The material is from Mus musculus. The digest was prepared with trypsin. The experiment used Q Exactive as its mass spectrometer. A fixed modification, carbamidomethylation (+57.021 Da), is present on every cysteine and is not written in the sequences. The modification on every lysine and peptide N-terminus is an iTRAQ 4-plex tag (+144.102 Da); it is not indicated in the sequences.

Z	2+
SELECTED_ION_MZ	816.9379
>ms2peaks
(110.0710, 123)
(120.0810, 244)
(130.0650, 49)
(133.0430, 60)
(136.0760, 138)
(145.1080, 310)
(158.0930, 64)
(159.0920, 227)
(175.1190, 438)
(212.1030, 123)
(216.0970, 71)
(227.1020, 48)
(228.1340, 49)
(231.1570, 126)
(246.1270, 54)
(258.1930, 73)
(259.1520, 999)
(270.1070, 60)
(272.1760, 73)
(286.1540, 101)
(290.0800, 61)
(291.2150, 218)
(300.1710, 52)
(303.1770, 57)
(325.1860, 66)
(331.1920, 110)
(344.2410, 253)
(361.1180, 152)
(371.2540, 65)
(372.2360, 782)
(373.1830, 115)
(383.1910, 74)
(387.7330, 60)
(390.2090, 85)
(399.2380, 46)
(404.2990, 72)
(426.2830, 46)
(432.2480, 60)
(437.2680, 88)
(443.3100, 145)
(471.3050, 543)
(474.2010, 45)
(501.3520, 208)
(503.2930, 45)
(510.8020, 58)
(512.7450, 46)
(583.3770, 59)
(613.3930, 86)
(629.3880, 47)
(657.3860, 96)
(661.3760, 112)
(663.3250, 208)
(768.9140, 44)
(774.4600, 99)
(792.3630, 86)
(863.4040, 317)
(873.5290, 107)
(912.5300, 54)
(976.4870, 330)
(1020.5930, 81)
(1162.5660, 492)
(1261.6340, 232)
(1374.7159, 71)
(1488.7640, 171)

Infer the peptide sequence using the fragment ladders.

Precursor: m/z 816.9379; charge: 2+; neutral mass: 1631.861 Da.

y ions, from the C-terminus, starting at water plus a proton (19.018):
y1 175.1190: +156.1012 = R
y2 303.1770: +128.0580 = Q
y3 390.2090: +87.0320 = S
y4 503.2930: +113.0840 = L/I
y5 663.3250: +160.0320 = C(+57.02)
y6 792.3630: +129.0380 = E
y7 863.4040: +71.0410 = A
y8 976.4870: +113.0830 = L/I
y9 1162.5660: +186.0790 = W
y10 1261.6340: +99.0680 = V
y11 1374.7159: +113.0819 = L/I
Subtract the last y ion from the whole peptide (MH+): 258.15 = N with the terminal +144.10

b series, N-terminal residue first, counted from a proton (1.007):
b1 259.1520: +258.1447 = N with the terminal +144.10
b2 372.2360: +113.0840 = L/I
b3 471.3050: +99.0690 = V
b4 657.3860: +186.0810 = W

NIVWIAECISQR, calculated mass 1631.858 Da, is the peptide that was matched. The masses do not tell L from I, so that choice is not read from the ladders.

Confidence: 99%
Marked peaks: 175.1190 -> y1, 303.1770 -> y2, 390.2090 -> y3, 503.2930 -> y4, 663.3250 -> y5, 792.3630 -> y6, 863.4040 -> y7, 976.4870 -> y8, 1162.5660 -> y9, 1261.6340 -> y10, 1374.7159 -> y11, 259.1520 -> b1, 372.2360 -> b2, 471.3050 -> b3, 657.3860 -> b4, 158.0930 -> y1-NH3, 286.1540 -> y2-NH3, 373.1830 -> y3-NH3, 231.1570 -> a1, 344.2410 -> a2, 443.3100 -> a3, 629.3880 -> a4, 216.0970 -> internal SQ, 272.1760 -> internal WI-CO, 290.0800 -> internal EC, 300.1710 -> internal WI, 361.1180 -> internal AEC, 399.2380 -> internal IVW, 474.2010 -> internal IAEC, 133.0430 -> Imm-C(cam), 159.0920 -> Imm-W, 145.1080 -> intact tag